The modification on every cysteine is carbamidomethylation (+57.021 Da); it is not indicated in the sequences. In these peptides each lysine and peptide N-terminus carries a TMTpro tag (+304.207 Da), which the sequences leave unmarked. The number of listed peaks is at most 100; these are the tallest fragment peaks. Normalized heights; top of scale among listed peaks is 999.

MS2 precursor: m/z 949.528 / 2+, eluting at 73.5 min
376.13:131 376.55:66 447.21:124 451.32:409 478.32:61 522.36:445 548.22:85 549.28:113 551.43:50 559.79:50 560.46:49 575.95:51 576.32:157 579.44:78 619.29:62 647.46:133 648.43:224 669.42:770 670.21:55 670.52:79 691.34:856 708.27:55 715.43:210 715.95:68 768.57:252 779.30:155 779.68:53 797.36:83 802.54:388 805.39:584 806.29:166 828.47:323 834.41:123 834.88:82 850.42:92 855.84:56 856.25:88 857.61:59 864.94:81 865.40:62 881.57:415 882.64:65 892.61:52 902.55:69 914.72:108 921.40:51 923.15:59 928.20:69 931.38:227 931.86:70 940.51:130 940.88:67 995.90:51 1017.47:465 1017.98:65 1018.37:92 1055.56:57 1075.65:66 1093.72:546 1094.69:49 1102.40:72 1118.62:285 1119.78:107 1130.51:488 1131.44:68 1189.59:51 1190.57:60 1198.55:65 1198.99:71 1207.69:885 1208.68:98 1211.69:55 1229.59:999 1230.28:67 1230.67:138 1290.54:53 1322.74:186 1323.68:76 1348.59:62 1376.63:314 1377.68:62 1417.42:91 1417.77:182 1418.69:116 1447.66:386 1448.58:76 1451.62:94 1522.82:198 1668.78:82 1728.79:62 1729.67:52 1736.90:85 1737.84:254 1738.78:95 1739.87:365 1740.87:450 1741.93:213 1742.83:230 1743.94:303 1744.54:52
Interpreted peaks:
451.32 → y1
522.36 → y2
669.42 → y3
768.57 → y4
881.57 → y5
1093.72 → y7
1207.69 → y8
1322.74 → y9
1451.62 → y10
1522.82 → y11
376.13 → b1
447.21 → b2
576.32 → b3
691.34 → b4
805.39 → b5
902.55 → b6
1017.47 → b7
1130.51 → b8
1229.59 → b9
1376.63 → b10
1447.66 → b11
1075.65 → y7-H2O
1189.59 → y8-H2O
1190.57 → y8-NH3
1211.69 → b9-H2O
548.22 → a3
940.51 → parent-H2O²⁺
806.29 → b5 isotope
882.64 → y5 isotope
1094.69 → y7 isotope
1131.44 → b8 isotope
1208.68 → y8 isotope
1323.68 → y9 isotope
1377.68 → b10 isotope
1448.58 → b11 isotope
Sequence: AAEDNPDLVFAK
Posterior probability: 99%
Modifications: only the fixed ones; Elemental formula: C73[13C]14H138N16[15N]4O26; Theoretical neutral mass: 1897.0442 Da; Bond coverage: 11 of 11; Species: Streptomyces formicae; Observed mass: 1897.041 Da; Residues whose order the peaks leave open: none

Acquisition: The sample material stems from Streptomyces formicae. Recorded for this sample: material: whole-cell biomass; medium: SFM agar; time: 5 days growth. Peptides were produced with trypsin as the protease. Spectra were acquired by CID fragmentation; the instrument was Orbitrap Eclipse. Fragment tolerance: 0.5 m/z.